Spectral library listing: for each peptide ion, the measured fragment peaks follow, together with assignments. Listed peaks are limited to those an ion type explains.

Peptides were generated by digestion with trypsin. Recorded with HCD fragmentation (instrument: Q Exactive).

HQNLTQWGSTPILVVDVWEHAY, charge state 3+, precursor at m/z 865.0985
136.075=57 [imm(Y)]
159.092=100 [imm(W)]
249.098=36 [b2-NH3]
324.228=63 [PIL internal]
390.179=88 [y3]
423.298=27 [PILV internal]
483.235=27 [b8 2+]
493.251=42 [b4]
576.293=37 [b5-H2O]
594.296=37 [b5]
705.301=29 [y5]
722.359=94 [b6]
908.447=27 [b7]
919.391=45 [y7]
936.461=29 [y16 2+]
965.470=34 [b8]
1018.472=74 [y8]
1034.491=29 [b9-H2O]
1117.536=59 [y9]
1135.535=46 [b10-H2O]
1153.542=35 [b10]
1230.607=41 [y10]
Confidence in the match: confident

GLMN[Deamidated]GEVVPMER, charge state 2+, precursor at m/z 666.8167
143.118=50 [a2]
158.092=5 [y1-NH3]
171.113=22 [b2]
175.119=46 [y1]
197.128=5 [VP internal]
302.098=21 [N[Deamidated]GE internal]
401.168=9 [N[Deamidated]GEV internal]
433.143=7 [MN[Deamidated]GE internal]
515.232=15 [y4-NH3]
532.256=100 [y4]
631.324=48 [y5]
730.393=38 [y6]
859.438=12 [y7]
916.463=31 [y8]
1013.481=11 [y9-H2O]
1014.457=9 [y9-NH3]
1031.481=74 [y9]
1162.526=9 [y10]
Confidence in the match: confident

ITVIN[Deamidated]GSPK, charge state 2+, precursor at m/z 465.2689
129.103=55 [y1-H2O]
130.086=21 [y1-NH3]
147.113=30 [y1]
173.129=32 [TV-CO internal]
183.113=9 [TV-H2O internal]
187.144=70 [a2]
197.129=65 [b2-H2O]
201.124=18 [TV internal]
215.139=44 [b2]
226.155=21 [y2-H2O]
244.166=97 [y2]
296.196=26 [b3-H2O]
331.198=16 [y3]
370.208=28 [y4-H2O]
388.220=41 [y4]
485.236=22 [y5-H2O]
503.246=100 [y5]
598.322=13 [y6-H2O]
616.331=77 [y6]
697.388=10 [y7-H2O]
715.399=60 [y7]
798.429=7 [y8-H2O]
816.448=39 [y8]
Confidence in the match: confident

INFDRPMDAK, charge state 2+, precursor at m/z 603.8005
120.081=100 [imm(F)]
129.102=96 [y1-H2O]
130.087=51 [y1-NH3]
147.113=60 [y1]
200.140=28 [a2]
201.123=15 [y2-NH3]
211.108=10 [b2-NH3]
218.150=78 [y2]
228.135=33 [b2]
500.226=11 [DRPM internal]
547.262=9 [y9 2+]
561.269=13 [y5]
646.333=8 [b5]
717.373=12 [y6]
832.399=9 [y7]
979.468=30 [y8]
989.454=66 [b8]
1060.489=8 [b9]
1076.487=8 [y9-NH3]
1093.508=37 [y9]
Confidence in the match: confident

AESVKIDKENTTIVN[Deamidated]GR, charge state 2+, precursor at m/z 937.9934
173.093=10 [a2]
175.119=15 [y1]
201.086=10 [b2]
232.140=100 [y2]
270.109=32 [b3-H2O]
288.119=20 [b3]
347.168=35 [y3]
369.176=16 [b4-H2O]
446.236=11 [y4]
628.367=14 [b6]
875.456=17 [y8]
1004.493=13 [y9]
1132.601=19 [y10]
1247.626=30 [y11]
1360.693=20 [y12]
1643.862=13 [b15]
Confidence in the match: confident